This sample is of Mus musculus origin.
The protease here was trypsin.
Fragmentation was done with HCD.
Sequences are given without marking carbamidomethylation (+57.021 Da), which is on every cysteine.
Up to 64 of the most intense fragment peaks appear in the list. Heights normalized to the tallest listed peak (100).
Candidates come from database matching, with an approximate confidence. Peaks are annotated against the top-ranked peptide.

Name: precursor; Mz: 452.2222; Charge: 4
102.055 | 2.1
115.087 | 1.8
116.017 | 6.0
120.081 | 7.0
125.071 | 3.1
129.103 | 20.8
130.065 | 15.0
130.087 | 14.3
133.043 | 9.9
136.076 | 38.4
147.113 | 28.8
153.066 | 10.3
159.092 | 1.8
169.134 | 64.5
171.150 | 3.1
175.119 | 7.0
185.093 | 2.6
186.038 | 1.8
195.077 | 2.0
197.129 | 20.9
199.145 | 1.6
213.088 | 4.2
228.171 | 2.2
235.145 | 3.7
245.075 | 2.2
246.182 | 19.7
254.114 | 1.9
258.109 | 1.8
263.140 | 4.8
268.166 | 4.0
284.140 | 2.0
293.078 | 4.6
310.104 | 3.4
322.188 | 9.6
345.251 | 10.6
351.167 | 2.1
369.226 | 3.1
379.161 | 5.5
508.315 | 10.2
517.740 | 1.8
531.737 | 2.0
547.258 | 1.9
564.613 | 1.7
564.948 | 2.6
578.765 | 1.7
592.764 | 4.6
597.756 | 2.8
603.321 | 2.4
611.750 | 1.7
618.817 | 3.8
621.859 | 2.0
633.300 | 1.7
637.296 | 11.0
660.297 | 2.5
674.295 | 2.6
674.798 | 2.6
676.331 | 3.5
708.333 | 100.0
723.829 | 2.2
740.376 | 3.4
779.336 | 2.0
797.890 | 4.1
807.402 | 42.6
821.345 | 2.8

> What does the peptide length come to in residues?
It contains 14 residues.

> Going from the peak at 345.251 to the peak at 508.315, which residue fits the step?
Gap 163.064: tyrosine (Y), residue mass 163.063.

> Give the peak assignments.
y(1) +K = 147.113 | y(2) +V = 246.182 | y(3) +V = 345.251 | y(4) +Y = 508.315 | y(9)^2 = 618.817 | y(10)^2 +D = 676.331 | y(11)^2 +K = 740.376 | y(12)^2 +D = 797.890 | y(13)^3 +P = 564.613 | y(1)-H2O = 129.103 | y(1)-NH3 = 130.087 | y(2)-H2O = 228.171 | b(2)-NH3 = 195.077 | b(3)-NH3 = 310.104 | immonium E = 102.055 | immonium C(cam) = 133.043 | immonium Y = 136.076 | immonium W = 159.092 | y(13)^3 M+1 = 564.948

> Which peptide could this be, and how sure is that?
1) NPDKDERPWCYVVK 0.99

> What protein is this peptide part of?
Hepatocyte growth factor activator serine protease (Hgfac, Q9R098), residues 337 to 350.